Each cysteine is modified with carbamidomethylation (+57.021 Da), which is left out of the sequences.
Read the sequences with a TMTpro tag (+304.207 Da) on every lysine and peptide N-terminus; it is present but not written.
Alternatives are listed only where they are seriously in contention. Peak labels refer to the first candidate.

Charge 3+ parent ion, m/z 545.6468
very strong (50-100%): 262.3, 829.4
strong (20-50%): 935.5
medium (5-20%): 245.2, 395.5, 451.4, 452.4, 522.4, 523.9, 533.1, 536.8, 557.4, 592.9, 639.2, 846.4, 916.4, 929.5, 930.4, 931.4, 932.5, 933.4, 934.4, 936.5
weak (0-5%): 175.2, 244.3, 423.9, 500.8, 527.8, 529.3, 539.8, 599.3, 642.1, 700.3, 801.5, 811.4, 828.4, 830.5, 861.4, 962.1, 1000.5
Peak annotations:
mz,ion
451.4,y1
522.4,y2
395.5,y5^2+
846.4,b5
423.9,b5^2+
1000.5,b7
500.8,b7^2+
557.4,b8^2+
828.4,b5-H2O
539.8,prec-H2O^3+
Plausible peptides:
1. EGPEEPGLAK [highly likely, 90%]
Mods: only the fixed ones | Explained intensity: 14% | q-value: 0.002

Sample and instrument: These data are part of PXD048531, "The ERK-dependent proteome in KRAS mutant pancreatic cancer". Material from Homo sapiens was analysed. The sample: material: cultured cells; health: pancreatic ductal adenocarcinoma (KRAS mutant); extract: total peptides (global proteome); multiplexed conditions: SCH772984 1 uM vs vehicle (DMSO), 1 h and 24 h; fraction: 8. Proteins were digested with trypsin. Fragmentation by CID; spectra measured on Orbitrap Fusion Lumos. The fragment scans are low resolution (about ±0.5 m/z).